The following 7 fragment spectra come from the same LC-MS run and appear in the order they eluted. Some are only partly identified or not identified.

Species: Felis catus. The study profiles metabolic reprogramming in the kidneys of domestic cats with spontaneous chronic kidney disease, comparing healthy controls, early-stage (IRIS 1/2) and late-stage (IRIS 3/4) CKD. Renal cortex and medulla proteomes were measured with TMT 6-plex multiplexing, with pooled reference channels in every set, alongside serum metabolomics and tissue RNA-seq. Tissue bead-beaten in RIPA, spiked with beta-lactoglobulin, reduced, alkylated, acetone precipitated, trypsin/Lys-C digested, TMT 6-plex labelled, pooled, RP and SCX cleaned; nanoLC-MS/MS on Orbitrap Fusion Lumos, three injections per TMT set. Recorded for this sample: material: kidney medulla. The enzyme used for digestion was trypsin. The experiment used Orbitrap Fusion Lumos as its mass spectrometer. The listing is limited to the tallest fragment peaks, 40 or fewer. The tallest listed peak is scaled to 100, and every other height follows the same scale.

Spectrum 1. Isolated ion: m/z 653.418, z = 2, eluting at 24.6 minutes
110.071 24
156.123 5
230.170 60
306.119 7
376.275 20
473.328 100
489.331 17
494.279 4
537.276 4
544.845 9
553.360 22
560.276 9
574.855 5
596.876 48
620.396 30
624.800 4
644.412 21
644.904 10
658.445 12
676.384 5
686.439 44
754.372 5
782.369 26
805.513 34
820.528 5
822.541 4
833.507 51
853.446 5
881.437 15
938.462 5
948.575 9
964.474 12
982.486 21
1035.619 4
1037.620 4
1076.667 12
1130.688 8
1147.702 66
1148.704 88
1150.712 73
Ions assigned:
376.28: y1+
473.33: y2+
620.40: y3+
489.33: y4++
553.36: y5++
596.88: y6++
686.44: b4+
833.51: b5+
544.85: y5-NH3++
658.45: a4+
805.51: a5+
644.41: parent-H2O++
644.90: parent-NH3++
230.17: whole tag
Candidate sequences:
* LSQK(tmt)FPK(tmt) (prob. 99%)
Modified residues: a TMT 6/10/11-plex tag on K4 and a TMT 6/10/11-plex tag on K7
Elemental formula: C56[13C]8H106N12[15N]2O14
Residues the ladder does not order: none

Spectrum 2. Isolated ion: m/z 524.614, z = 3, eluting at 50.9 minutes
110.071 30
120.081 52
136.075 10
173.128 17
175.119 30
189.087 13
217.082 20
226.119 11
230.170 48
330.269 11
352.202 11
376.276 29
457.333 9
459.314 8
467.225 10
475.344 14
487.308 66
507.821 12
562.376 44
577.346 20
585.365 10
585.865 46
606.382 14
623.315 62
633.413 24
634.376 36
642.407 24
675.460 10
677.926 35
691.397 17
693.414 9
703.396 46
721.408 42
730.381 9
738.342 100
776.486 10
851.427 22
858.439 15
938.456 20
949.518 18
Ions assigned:
175.12: y1+
467.23: y3+
623.32: y5+
738.34: y6+
851.43: y7+
938.46: y8+
487.31: b2+
634.38: b3+
721.41: b4+
949.52: b6+
703.40: b4-H2O+
352.20: b4-H2O++
330.27: a1+
459.31: a2+
606.38: a3+
693.41: a4+
120.08: Imm-F
136.08: Imm-Y
230.17: whole tag
Candidate sequences:
* K(tmt)EFSIDVGYER (prob. 95%)
Modified residues: a TMT 6/10/11-plex tag on K1
Elemental formula: C68[13C]4H111N16[15N]O22
Source protein: Actin related protein 3 (ACTR3, A0ABI7YX96)
Residues: 435-445
Residues the ladder does not order: K1-E2, V7-G8, Y9-E10

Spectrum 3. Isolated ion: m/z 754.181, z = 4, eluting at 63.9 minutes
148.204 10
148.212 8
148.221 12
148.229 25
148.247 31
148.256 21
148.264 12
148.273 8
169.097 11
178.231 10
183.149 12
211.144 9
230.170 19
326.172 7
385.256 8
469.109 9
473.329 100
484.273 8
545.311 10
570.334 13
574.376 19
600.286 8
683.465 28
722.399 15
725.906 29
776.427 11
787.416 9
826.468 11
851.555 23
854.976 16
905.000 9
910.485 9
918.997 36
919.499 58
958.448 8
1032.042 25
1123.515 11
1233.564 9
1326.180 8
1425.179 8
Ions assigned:
473.33: y2+
683.47: y4+
851.56: y6+
570.33: b6++
725.91: b9++
484.27: b9+++
776.43: b10++
919.00: b13++
1032.04: b15++
910.49: b13-NH3++
169.10: int(PA)
183.15: int(PL-CO)
211.14: int(PL)
326.17: int(PEV)
230.17: whole tag
919.50: b13++ isotope
Candidate sequences:
* (tmt)-SHEAK(tmt)QPVDTVGEPEVPAPLPK(tmt) as its M+1 isotope (prob. 90%)
Modified residues: a TMT 6/10/11-plex tag on the N-terminus, a TMT 6/10/11-plex tag on K5 and a TMT 6/10/11-plex tag on K22
Elemental formula: C127[13C]12H225N30[15N]3O40
Source protein: SH3 domain-containing protein (HCLS1, A0ABI7YSE6)
Residues: 275-296
Residues the ladder does not order: S1-Q6, P7-D9, V11-E13, P14-E15, P17-A18, P19-L20, P21-K22

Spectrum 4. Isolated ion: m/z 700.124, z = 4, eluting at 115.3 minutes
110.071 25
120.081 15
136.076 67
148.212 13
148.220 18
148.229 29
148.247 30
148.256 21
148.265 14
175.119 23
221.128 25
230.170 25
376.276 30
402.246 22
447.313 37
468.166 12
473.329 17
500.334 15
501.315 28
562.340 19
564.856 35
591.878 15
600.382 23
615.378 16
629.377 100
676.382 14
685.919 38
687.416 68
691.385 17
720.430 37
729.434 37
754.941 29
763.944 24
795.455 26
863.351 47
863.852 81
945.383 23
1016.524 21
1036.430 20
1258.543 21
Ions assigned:
376.28: y1+
447.31: y2+
562.34: y3+
676.38: y4+
1016.52: y7+
500.33: b5++
564.86: b6++
629.38: b7++
685.92: b8++
729.43: b9++
720.43: b9-H2O++
136.08: Imm-Y
230.17: whole tag
Candidate sequences:
* (tmt)-AK(tmt)EVLEEISC(cam)YPENNDAK(tmt) as its M+1 isotope (prob. 99%)
Modified residues: a TMT 6/10/11-plex tag on the N-terminus, a TMT 6/10/11-plex tag on K2, carbamidomethylation on C10 and a TMT 6/10/11-plex tag on K18
Elemental formula: C113[13C]12H201N26[15N]3O40S
Source protein: Calcium/calmodulin dependent serine protein kinase (CASK, A0ABI7VTE8)
Residues: 409-426
Residues the ladder does not order: A1-L5, C10-Y11, P12-N14

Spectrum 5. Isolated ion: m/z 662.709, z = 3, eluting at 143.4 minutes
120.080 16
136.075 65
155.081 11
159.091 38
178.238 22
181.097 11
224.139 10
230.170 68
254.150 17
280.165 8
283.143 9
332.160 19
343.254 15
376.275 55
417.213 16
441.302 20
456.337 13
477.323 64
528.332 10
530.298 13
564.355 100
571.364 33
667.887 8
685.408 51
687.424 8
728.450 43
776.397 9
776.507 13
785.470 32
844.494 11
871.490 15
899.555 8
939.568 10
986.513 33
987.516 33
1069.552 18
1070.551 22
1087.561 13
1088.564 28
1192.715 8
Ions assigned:
376.28: y1+
477.32: y2+
564.36: y3+
776.51: y5+
939.57: y6+
1192.72: y9+
332.16: b3-H2O+
776.40: b7-H2O+
254.15: int(VPG)
417.21: int(PGVY)
530.30: int(PGVYI)
120.08: Imm-F
136.08: Imm-Y
230.17: whole tag
Candidate sequences:
* VSYFPTVPGVYIVSTK(tmt) (prob. 90%)
Modified residues: a TMT 6/10/11-plex tag on K16
Elemental formula: C93[13C]4H149N18[15N]O25
Source protein: Calponin-homology (CH) domain-containing protein (FLNB, A0ABI7YC43)
Residues: 2090-2105
Residues the ladder does not order: V1-V7, P8-V10, I12-V13

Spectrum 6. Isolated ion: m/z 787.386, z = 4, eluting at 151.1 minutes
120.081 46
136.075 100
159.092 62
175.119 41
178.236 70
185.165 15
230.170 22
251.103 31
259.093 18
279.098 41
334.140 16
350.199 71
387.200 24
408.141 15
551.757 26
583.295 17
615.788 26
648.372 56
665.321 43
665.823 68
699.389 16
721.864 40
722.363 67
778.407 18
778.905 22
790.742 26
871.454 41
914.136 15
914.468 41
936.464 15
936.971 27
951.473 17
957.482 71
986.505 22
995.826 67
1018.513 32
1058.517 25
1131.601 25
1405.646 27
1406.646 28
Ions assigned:
175.12: y1+
387.20: y3+
699.39: y6+
350.20: y6++
551.76: y10++
615.79: y11++
665.32: y12++
721.86: y13++
778.41: y14++
279.10: b2+
408.14: b3+
1405.65: b11+
583.30: y5-NH3+
251.10: a2+
259.09: int(EE)
136.08: Imm-Y
159.09: Imm-W
665.82: y12++ isotope
722.36: y13++ isotope
778.91: y14++ isotope
1406.65: b11+ isotope
Candidate sequences:
* YDEELEERLVEWIIVQC(cam)GADVGRPDR (prob. 90%)
Modified residues: carbamidomethylation on C17
Elemental formula: C136H212N38O46S
Source protein: Transgelin (TAGLN, A0ABI8ADB1)
Residues: 51-76
Residues the ladder does not order: Y1-D2, E4-E11, C17-D20, V21-R23, P24-D25

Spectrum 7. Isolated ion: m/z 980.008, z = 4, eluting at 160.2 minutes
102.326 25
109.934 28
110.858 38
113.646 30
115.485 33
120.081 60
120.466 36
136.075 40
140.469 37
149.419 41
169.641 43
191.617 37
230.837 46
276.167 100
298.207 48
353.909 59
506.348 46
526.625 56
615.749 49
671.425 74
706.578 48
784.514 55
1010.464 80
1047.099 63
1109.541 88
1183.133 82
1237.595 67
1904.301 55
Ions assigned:
276.17: y2+
1010.46: y8+
1109.54: y9+
1237.60: y10+
671.43: b4+
784.51: b5+
1183.13: b18++
120.08: Imm-F
Candidate sequences:
* (tmt)-TVQLIQALEEVQEFHQLESNLQVC(cam)QFLADTR as its M+1 isotope (prob. 60%)